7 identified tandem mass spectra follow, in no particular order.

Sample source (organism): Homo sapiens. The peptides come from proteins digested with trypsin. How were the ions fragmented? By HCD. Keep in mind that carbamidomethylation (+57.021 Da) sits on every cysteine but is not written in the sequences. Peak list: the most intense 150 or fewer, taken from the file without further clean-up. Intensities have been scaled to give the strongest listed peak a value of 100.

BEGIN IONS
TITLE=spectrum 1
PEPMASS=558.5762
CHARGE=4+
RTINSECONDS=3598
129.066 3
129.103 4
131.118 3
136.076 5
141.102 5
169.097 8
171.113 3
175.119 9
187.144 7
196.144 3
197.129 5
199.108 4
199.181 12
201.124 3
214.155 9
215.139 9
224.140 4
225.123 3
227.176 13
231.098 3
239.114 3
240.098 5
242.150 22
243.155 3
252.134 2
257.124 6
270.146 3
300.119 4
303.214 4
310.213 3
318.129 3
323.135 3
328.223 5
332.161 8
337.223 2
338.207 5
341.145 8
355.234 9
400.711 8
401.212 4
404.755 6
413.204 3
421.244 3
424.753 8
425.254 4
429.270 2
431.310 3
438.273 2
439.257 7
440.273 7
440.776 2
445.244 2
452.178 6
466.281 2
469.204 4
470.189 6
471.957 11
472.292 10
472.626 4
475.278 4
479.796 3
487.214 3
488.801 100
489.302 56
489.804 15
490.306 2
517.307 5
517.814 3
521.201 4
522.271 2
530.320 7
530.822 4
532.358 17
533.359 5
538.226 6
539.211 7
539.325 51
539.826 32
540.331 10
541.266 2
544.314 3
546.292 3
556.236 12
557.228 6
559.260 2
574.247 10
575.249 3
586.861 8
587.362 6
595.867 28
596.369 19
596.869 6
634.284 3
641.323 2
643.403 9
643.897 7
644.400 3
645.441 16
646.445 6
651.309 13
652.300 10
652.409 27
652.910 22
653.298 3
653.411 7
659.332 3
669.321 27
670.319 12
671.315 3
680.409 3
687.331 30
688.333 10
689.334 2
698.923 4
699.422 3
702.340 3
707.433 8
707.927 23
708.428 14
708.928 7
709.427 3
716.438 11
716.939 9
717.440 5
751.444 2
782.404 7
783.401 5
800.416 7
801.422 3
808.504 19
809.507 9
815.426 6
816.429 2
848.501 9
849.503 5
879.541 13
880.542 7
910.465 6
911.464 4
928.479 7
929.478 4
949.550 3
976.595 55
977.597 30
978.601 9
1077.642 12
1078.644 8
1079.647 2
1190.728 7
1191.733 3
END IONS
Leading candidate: QQTESLLQLLTPAYITKKR
Estimated confidence: 0.99
Chemical formula: C100H171N27O30 | Theoretical neutral mass: 2230.2685 Da | Precursor error: +3.2 ppm | Matched intensity: 82% | Protein match: Sentrin-specific protease 8 (SENP8, Q96LD8) | Organism: Homo sapiens
Peaks accounted for: [(136.076, "Y immonium"), (141.102, "int(PA-CO)"), (169.097, "int(PA)"), (171.113, "int(TP-CO)"), (175.119, "y1"), (187.144, "int(LT-CO)"), (197.129, "int(LT-H2O)"), (199.108, "int(TP)"), (199.181, "int(LL-CO)"), (201.124, "int(SL)"), (214.155, "int(LQ-CO)"), (215.139, "int(LT)"), (227.176, "int(LL)"), (231.098, "int(TE)"), (239.114, "b2-H2O"), (240.098, "b2-NH3"), (242.150, "int(LQ)"), (243.155, "int(LQ) iso1"), (252.134, "int(TPA-H2O)"), (257.124, "b2"), (270.146, "int(TPA)"), (300.119, "int(TES-H2O)"), (303.214, "y2"), (310.213, "int(LLT-H2O)"), (318.129, "int(TES)"), (328.223, "int(LLT)"), (332.161, "int(PAY)"), (341.145, "b3-NH3"), (355.234, "int(LLQ)"), (404.755, "y6^2"), (431.310, "y3"), (440.273, "y7^2"), (440.776, "y7^2 iso1"), (445.244, "int(PAYI)"), (469.204, "b4-H2O"), (470.189, "b4-NH3"), (479.796, "y8-H2O^2"), (487.214, "b4"), (488.801, "y8^2"), (489.302, "y8^2 iso1"), (489.804, "y8^2 iso2"), (490.306, "y8^2 iso3"), (530.320, "y9-H2O^2"), (530.822, "y9-H2O^2 iso1"), (532.358, "y4"), (533.359, "y4 iso1"), (539.325, "y9^2"), (539.826, "y9^2 iso1"), (540.331, "y9^2 iso2"), (546.292, "int(PAYIT)"), (556.236, "b5-H2O"), (574.247, "b5"), (575.249, "b5 iso1"), (586.861, "y10-H2O^2"), (587.362, "y10-H2O^2 iso1"), (595.867, "y10^2"), (596.369, "y10^2 iso1"), (596.869, "y10^2 iso2"), (643.403, "y11-H2O^2"), (645.441, "y5"), (646.445, "y5 iso1"), (652.409, "y11^2"), (652.910, "y11^2 iso1"), (653.411, "y11^2 iso2"), (659.332, "a6"), (669.321, "b6-H2O"), (670.319, "b6-H2O iso1"), (687.331, "b6"), (688.333, "b6 iso1"), (689.334, "b6 iso2"), (707.433, "y12-H2O^2"), (707.927, "y12-NH3^2"), (708.428, "y12-NH3^2 iso1"), (708.928, "y12-NH3^2 iso2"), (709.427, "y12-NH3^2 iso3"), (716.438, "y12^2"), (716.939, "y12^2 iso1"), (717.440, "y12^2 iso2"), (782.404, "b7-H2O"), (783.401, "b7-H2O iso1"), (800.416, "b7"), (801.422, "b7 iso1"), (808.504, "y6"), (809.507, "y6 iso1"), (879.541, "y7"), (880.542, "y7 iso1"), (910.465, "b8-H2O"), (911.464, "b8-H2O iso1"), (928.479, "b8"), (929.478, "b8 iso1"), (976.595, "y8"), (977.597, "y8 iso1"), (978.601, "y8 iso2"), (1077.642, "y9"), (1078.644, "y9 iso1"), (1079.647, "y9 iso2"), (1190.728, "y10"), (1191.733, "y10 iso1")]

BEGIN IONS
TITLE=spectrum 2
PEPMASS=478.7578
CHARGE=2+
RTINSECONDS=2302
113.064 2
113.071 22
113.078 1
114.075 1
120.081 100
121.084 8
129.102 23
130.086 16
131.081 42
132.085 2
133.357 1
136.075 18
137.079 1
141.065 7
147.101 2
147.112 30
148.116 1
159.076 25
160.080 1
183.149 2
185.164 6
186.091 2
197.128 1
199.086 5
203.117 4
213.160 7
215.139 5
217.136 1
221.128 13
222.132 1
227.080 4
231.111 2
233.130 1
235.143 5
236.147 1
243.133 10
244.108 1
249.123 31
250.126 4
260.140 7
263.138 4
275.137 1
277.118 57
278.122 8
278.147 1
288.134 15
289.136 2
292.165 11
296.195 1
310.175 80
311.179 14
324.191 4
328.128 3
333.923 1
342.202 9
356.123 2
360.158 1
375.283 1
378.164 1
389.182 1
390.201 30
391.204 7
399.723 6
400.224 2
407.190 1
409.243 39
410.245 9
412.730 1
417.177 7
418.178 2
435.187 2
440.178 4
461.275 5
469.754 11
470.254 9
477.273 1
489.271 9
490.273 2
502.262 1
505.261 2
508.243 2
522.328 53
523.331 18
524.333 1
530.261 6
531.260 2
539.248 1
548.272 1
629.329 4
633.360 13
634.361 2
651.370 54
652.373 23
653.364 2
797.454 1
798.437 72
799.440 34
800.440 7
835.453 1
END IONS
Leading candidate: GTFQ[Deamidated]IVYK
Estimated confidence: 0.99
Chemical formula: C46H69N9O13 | Theoretical neutral mass: 955.5015 Da | Precursor error: -0.5 ppm | Matched intensity: 90% | Protein match: THUMP domain-containing protein 1 (THUMPD1, Q9NXG2) | Organism: Homo sapiens
Peaks accounted for: [(120.081, "F immonium"), (121.084, "F immonium iso1"), (129.102, "y1-H2O"), (130.086, "y1-NH3"), (131.081, "a2"), (132.085, "a2 iso1"), (136.075, "Y immonium"), (137.079, "Y immonium iso1"), (141.065, "b2-H2O"), (147.112, "y1"), (148.116, "y1 iso1"), (159.076, "b2"), (160.080, "b2 iso1"), (185.164, "int(IV-CO)"), (213.160, "int(IV)"), (215.139, "int(Q[Deamidated]I-CO)"), (221.128, "int(TF-CO)"), (222.132, "int(TF-CO) iso1"), (231.111, "int(TF-H2O)"), (235.143, "int(VY-CO)"), (236.147, "int(VY-CO) iso1"), (243.133, "int(Q[Deamidated]I)"), (249.123, "int(TF)"), (250.126, "int(TF) iso1"), (263.138, "int(VY)"), (277.118, "int(FQ[Deamidated])"), (278.122, "int(FQ[Deamidated]) iso1"), (278.147, "a3"), (288.134, "b3-H2O"), (289.136, "b3-H2O iso1"), (292.165, "y2-H2O"), (310.175, "y2"), (311.179, "y2 iso1"), (342.202, "int(Q[Deamidated]IV)"), (360.158, "int(TFQ[Deamidated]-H2O)"), (378.164, "int(TFQ[Deamidated])"), (390.201, "int(FQ[Deamidated]I)"), (391.204, "int(FQ[Deamidated]I) iso1"), (399.723, "y6^2"), (400.224, "y6^2 iso1"), (407.190, "a4"), (409.243, "y3"), (410.245, "y3 iso1"), (417.177, "b4-H2O"), (418.178, "b4-H2O iso1"), (435.187, "b4"), (469.754, "p-H2O^2"), (470.254, "p-H2O^2 iso1"), (489.271, "int(FQ[Deamidated]IV)"), (490.273, "int(FQ[Deamidated]IV) iso1"), (522.328, "y4"), (523.331, "y4 iso1"), (524.333, "y4 iso2"), (530.261, "b5-H2O"), (531.260, "b5-H2O iso1"), (548.272, "b5"), (629.329, "b6-H2O"), (651.370, "y5"), (652.373, "y5 iso1"), (798.437, "y6"), (799.440, "y6 iso1"), (800.440, "y6 iso2")]

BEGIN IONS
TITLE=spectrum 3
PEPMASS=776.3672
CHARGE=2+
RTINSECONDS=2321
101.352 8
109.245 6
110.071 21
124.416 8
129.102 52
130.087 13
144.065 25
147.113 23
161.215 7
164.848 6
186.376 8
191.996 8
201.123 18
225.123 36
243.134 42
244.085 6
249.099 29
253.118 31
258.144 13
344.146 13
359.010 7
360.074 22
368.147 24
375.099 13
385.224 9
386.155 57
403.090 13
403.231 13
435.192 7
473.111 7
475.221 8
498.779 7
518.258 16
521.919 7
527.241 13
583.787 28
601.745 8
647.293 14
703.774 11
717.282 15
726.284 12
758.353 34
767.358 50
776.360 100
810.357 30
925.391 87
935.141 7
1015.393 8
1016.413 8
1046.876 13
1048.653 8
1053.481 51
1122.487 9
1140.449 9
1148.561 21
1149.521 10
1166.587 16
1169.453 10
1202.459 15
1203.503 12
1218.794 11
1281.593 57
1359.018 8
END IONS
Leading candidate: [Acetyl]-EVDLKDYEDQQK
Estimated confidence: 0.90
Chemical formula: C66H102N16O27 | Theoretical neutral mass: 1550.7100 Da | Precursor error: +6.3 ppm | Matched intensity: 62% | Protein match: Fibrinogen alpha chain (FGA, P02671) | Organism: Homo sapiens
Peaks accounted for: [(129.102, "y1-H2O"), (130.087, "y1-NH3"), (144.065, "a1"), (147.113, "y1"), (243.134, "a2"), (253.118, "b2-H2O"), (258.144, "y2-NH3"), (368.147, "b3-H2O"), (386.155, "b3"), (403.231, "y3"), (518.258, "y4"), (527.241, "y8^2"), (583.787, "y9^2"), (647.293, "y5"), (767.358, "p-H2O^2"), (776.360, "p^2"), (810.357, "y6"), (925.391, "y7"), (1053.481, "y8"), (1148.561, "y9-H2O"), (1149.521, "y9-NH3"), (1166.587, "y9"), (1281.593, "y10")]

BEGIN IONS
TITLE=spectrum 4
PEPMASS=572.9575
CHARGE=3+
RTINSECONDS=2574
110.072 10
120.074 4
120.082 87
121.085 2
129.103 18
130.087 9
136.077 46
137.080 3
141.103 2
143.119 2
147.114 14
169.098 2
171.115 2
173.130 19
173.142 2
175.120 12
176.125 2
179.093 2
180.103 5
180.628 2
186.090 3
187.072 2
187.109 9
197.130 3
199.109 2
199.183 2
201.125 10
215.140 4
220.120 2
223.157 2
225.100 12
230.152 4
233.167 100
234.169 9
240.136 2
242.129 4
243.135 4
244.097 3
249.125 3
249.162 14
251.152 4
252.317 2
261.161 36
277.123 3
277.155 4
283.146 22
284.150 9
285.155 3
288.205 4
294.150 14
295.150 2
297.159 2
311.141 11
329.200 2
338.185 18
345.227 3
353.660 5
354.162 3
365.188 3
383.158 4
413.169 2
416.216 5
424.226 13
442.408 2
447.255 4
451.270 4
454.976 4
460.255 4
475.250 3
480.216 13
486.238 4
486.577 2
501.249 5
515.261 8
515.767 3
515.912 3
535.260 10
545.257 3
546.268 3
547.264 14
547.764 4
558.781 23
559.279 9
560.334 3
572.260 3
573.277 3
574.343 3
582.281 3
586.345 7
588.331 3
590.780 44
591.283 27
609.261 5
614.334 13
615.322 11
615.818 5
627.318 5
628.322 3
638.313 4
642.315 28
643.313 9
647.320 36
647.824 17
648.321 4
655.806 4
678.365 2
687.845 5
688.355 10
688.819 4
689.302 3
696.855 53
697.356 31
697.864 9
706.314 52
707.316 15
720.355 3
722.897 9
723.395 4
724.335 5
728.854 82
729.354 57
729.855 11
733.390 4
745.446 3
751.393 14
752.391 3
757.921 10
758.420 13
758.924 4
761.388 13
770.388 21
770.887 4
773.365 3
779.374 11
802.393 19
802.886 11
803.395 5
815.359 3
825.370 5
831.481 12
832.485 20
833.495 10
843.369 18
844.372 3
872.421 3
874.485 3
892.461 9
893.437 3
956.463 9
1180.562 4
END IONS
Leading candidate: LFYLSHLHPEGEM[Oxidation]K
Estimated confidence: 0.99
Chemical formula: C79H117N19O22S | Theoretical neutral mass: 1715.8341 Da | Precursor error: +9.6 ppm | Matched intensity: 78% | Protein match: Synaptotagmin-16 (SYT16, Q17RD7) | Organism: Homo sapiens
Peaks accounted for: [(110.072, "H immonium"), (120.082, "F immonium"), (121.085, "F immonium iso1"), (129.103, "y1-H2O"), (130.087, "y1-NH3"), (136.077, "Y immonium"), (137.080, "Y immonium iso1"), (147.114, "y1"), (173.130, "int(LS-CO)"), (187.072, "int(EG)"), (201.125, "int(LS)"), (223.157, "int(HL-CO)"), (225.100, "int(SH)"), (230.152, "y2-CH4SO"), (233.167, "a2"), (234.169, "a2 iso1"), (249.162, "int(YL-CO)"), (251.152, "int(HL)"), (261.161, "b2"), (277.123, "y2-NH3"), (277.155, "int(YL)"), (283.146, "int(FY-CO)"), (284.150, "int(FY-CO) iso1"), (285.155, "int(FY-CO) iso2"), (294.150, "y2"), (295.150, "y2 iso1"), (311.141, "int(FY)"), (338.185, "int(LSH)"), (353.660, "y6^2"), (354.162, "y6^2 iso1"), (413.169, "int(PEGE)"), (416.216, "y4-CH4SO"), (424.226, "b3"), (451.270, "int(LSHL)"), (480.216, "y4"), (486.238, "y12^3"), (486.577, "y12^3 iso1"), (501.249, "int(YLSH)"), (515.261, "y9-CH4SO^2"), (515.767, "y9-CH4SO^2 iso1"), (535.260, "y13^3"), (545.257, "y5-CH4SO"), (547.264, "y9^2"), (547.764, "y9^2 iso1"), (558.781, "y10-CH4SO^2"), (559.279, "y10-CH4SO^2 iso1"), (590.780, "y10^2"), (591.283, "y10^2 iso1"), (609.261, "y5"), (615.322, "y11-CH4SO^2"), (638.313, "y11-H2O^2"), (642.315, "y6-CH4SO"), (643.313, "y6-CH4SO iso1"), (647.320, "y11^2"), (647.824, "y11^2 iso1"), (648.321, "y11^2 iso2"), (696.855, "y12-CH4SO^2"), (697.356, "y12-CH4SO^2 iso1"), (697.864, "y12-CH4SO^2 iso2"), (706.314, "y6"), (707.316, "y6 iso1"), (728.854, "y12^2"), (729.354, "y12^2 iso1"), (729.855, "y12^2 iso2"), (770.388, "y13-CH4SO^2"), (770.887, "y13-CH4SO^2 iso1"), (779.374, "y7-CH4SO"), (802.393, "y13^2"), (825.370, "y7-H2O"), (843.369, "y7"), (844.372, "y7 iso1"), (874.485, "b7"), (892.461, "y8-CH4SO"), (956.463, "y8"), (1180.562, "y10")]

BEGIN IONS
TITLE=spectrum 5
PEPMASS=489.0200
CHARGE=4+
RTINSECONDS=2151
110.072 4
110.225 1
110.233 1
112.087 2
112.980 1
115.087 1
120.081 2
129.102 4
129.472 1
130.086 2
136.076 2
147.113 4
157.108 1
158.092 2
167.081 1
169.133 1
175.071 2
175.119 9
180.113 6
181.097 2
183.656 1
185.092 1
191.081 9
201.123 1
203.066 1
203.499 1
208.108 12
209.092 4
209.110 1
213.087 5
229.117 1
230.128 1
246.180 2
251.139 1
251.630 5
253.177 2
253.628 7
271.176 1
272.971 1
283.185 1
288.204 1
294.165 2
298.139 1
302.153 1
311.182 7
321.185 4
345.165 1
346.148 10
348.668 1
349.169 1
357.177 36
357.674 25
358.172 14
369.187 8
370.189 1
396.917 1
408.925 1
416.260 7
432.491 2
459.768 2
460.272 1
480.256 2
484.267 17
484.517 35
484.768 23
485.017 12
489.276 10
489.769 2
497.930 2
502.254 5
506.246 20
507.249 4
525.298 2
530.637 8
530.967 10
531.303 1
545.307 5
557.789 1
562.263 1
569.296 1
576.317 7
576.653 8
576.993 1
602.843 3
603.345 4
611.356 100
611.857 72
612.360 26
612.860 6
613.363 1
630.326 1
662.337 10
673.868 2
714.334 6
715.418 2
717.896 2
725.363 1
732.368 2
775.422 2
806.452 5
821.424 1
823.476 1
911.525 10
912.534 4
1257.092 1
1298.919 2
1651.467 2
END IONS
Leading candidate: QPHRPDPGRPVGLEQLR with an M+1 precursor
Estimated confidence: 0.90
Chemical formula: C84H138N30O24 | Theoretical neutral mass: 1951.0500 Da | Matched intensity: 81% | Protein match: Acireductone dioxygenase (ADI1, Q9BV57) | Organism: Homo sapiens
Peaks accounted for: [(110.072, "H immonium"), (112.087, "R-NH3 immonium"), (157.108, "y1-H2O"), (158.092, "y1-NH3"), (175.119, "y1"), (185.092, "int(PD-CO)"), (208.108, "b2-H2O"), (209.092, "b2-NH3"), (209.110, "b2-H2O iso1"), (213.087, "int(PD)"), (251.139, "b4-H2O^2"), (251.630, "b4-NH3^2"), (271.176, "y2-NH3"), (288.204, "y2"), (294.165, "int(HR)"), (311.182, "int(PGR)"), (321.185, "y5-NH3^2"), (345.165, "b3-H2O"), (346.148, "b3-NH3"), (357.177, "b6-H2O^2"), (357.674, "b6-NH3^2"), (358.172, "b6-NH3^2 iso1"), (369.187, "int(RPD)"), (370.189, "int(RPD) iso1"), (416.260, "y3"), (432.491, "y15^4"), (484.267, "p-H2O^4"), (484.517, "p-NH3^4"), (484.768, "p-NH3^4 iso1"), (485.017, "p-NH3^4 iso2"), (502.254, "b4-NH3"), (506.246, "int(HRPD)"), (507.249, "int(HRPD) iso1"), (530.637, "y14^3"), (530.967, "y14^3 iso1"), (531.303, "y14^3 iso2"), (545.307, "y4"), (576.317, "y15^3"), (576.653, "y15^3 iso1"), (602.843, "y11-NH3^2"), (603.345, "y11-NH3^2 iso1"), (611.356, "y11^2"), (611.857, "y11^2 iso1"), (612.360, "y11^2 iso2"), (612.860, "y11^2 iso3"), (714.334, "b6-NH3"), (715.418, "y6"), (911.525, "y8"), (912.534, "y8 iso1")]

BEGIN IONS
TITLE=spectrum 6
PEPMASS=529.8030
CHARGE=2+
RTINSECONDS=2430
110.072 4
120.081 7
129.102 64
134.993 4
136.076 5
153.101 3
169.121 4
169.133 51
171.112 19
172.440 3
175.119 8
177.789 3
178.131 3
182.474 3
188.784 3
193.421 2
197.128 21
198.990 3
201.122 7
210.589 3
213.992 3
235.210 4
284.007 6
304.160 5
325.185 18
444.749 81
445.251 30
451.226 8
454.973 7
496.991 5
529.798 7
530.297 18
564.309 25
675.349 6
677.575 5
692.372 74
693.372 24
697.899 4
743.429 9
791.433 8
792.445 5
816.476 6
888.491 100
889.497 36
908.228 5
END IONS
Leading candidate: [Acetyl]-KPVQIFER
Estimated confidence: 0.99
Chemical formula: C49H79N13O13 | Theoretical neutral mass: 1057.5920 Da | Precursor error: -0.6 ppm | Matched intensity: 74% | Protein match: Deoxyguanosine kinase, mitochondrial (DGUOK, Q16854) | Organism: Homo sapiens
Peaks accounted for: [(120.081, "F immonium"), (169.133, "int(PV-CO)"), (171.112, "b1"), (175.119, "y1"), (197.128, "int(PV)"), (304.160, "y2"), (325.185, "int(PVQ)"), (444.749, "y7^2"), (445.251, "y7^2 iso1"), (451.226, "y3"), (529.798, "p^2"), (564.309, "y4"), (675.349, "y5-NH3"), (692.372, "y5"), (693.372, "y5 iso1"), (791.433, "y6"), (888.491, "y7"), (889.497, "y7 iso1")]

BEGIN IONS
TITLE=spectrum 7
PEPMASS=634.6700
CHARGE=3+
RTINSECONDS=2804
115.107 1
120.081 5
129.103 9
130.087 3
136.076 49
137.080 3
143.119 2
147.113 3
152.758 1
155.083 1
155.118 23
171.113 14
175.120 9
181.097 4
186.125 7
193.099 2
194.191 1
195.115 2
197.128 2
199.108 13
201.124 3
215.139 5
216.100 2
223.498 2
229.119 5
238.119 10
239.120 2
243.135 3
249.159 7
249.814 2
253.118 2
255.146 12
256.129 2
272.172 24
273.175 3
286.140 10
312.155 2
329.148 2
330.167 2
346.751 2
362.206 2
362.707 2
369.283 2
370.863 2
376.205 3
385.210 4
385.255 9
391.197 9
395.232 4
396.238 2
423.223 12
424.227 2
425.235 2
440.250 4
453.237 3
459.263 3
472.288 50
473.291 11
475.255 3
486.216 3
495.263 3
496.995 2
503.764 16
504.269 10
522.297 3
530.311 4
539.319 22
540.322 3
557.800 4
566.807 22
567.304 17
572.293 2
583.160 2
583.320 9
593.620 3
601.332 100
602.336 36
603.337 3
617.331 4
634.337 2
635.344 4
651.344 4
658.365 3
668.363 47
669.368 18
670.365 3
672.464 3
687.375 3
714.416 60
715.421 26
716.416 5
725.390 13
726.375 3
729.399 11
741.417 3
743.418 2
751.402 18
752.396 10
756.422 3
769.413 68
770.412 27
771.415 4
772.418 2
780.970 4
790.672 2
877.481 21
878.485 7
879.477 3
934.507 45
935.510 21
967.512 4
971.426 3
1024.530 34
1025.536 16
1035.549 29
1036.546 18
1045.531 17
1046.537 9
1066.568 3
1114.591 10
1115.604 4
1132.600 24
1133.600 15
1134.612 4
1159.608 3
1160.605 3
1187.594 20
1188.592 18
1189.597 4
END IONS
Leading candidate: [Acetyl]-LDGLVETPTGYIESLPR
Estimated confidence: 0.99
Chemical formula: C85H136N20O29 | Theoretical neutral mass: 1900.9782 Da | Precursor error: +5.2 ppm | Matched intensity: 56% | Protein match: Nucleosome assembly protein 1-like 1 (NAP1L1, P55209) | Organism: Homo sapiens
Peaks accounted for: [(136.076, "Y immonium"), (137.080, "Y immonium iso1"), (143.119, "int(GL-CO)"), (171.113, "int(GL)"), (175.120, "y1"), (181.097, "int(TP-H2O)"), (199.108, "int(TP)"), (201.124, "int(SL)"), (229.119, "int(VE)"), (238.119, "int(PTG-H2O)"), (239.120, "int(PTG-H2O) iso1"), (243.135, "a2"), (253.118, "b2-H2O"), (255.146, "y2-NH3"), (256.129, "int(PTG)"), (272.172, "y2"), (273.175, "y2 iso1"), (286.140, "int(DGL)"), (312.155, "int(VET-H2O)"), (330.167, "int(VET)"), (385.210, "int(DGLV)"), (385.255, "y3"), (423.223, "b4-H2O"), (424.227, "b4-H2O iso1"), (472.288, "y4"), (473.291, "y4 iso1"), (522.297, "b5-H2O"), (557.800, "y10-H2O^2"), (566.807, "y10^2"), (567.304, "y10^2 iso1"), (583.320, "y5-H2O"), (601.332, "y5"), (602.336, "y5 iso1"), (603.337, "y5 iso2"), (617.331, "y11^2"), (714.416, "y6"), (715.421, "y6 iso1"), (877.481, "y7"), (878.485, "y7 iso1"), (934.507, "y8"), (935.510, "y8 iso1"), (1035.549, "y9"), (1036.546, "y9 iso1"), (1114.591, "y10-H2O"), (1115.604, "y10-H2O iso1"), (1132.600, "y10"), (1133.600, "y10 iso1"), (1134.612, "y10 iso2")]